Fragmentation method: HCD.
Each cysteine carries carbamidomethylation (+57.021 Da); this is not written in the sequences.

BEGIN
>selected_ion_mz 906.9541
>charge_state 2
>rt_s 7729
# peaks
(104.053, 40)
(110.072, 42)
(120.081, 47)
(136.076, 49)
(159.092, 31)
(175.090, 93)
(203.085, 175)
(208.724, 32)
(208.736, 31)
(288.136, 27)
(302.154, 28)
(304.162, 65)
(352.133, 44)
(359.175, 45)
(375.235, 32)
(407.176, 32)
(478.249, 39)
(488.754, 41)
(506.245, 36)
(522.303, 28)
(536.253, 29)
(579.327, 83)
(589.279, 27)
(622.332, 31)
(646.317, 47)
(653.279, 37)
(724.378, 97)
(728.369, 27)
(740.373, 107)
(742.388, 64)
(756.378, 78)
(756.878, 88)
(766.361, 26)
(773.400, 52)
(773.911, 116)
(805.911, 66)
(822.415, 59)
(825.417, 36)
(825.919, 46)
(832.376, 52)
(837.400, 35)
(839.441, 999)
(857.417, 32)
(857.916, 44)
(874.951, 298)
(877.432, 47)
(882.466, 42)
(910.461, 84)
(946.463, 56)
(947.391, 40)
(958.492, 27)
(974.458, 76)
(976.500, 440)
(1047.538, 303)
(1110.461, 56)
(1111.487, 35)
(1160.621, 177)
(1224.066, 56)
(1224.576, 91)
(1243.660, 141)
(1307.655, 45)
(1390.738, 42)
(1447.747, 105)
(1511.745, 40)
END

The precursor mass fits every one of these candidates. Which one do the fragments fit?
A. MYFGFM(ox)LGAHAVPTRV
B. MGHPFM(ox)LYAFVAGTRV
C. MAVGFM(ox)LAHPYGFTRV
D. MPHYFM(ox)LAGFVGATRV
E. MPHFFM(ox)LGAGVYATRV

Answer: C (MAVGFM(ox)LAHPYGFTRV).

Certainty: almost certain
Assignments:
375.24 y3
522.30 y4
579.33 y5
742.39 y6
839.44 y7
976.50 y8
488.75 y8^2
1047.54 y9
1160.62 y10
1307.66 y11
1511.75 y13
756.38 y13^2
805.91 y14^2
203.09 b2
302.15 b3
359.18 b4
506.25 b5
653.28 b6
766.36 b7
837.40 b8
974.46 b9
724.38 y6-H2O
822.42 y7-NH3
958.49 y8-H2O
1243.66 y11-CH4SO
1447.75 y13-CH4SO
773.91 y14-CH4SO^2
589.28 b6-CH4SO
773.40 b8-CH4SO
910.46 b9-CH4SO
175.09 a2
478.25 a5
946.46 a9
874.95 parent-CH4SO^2
352.13 internal GFM(ox)
104.05 imm M
110.07 imm H
120.08 imm F
136.08 imm Y
756.88 y13^2 M+1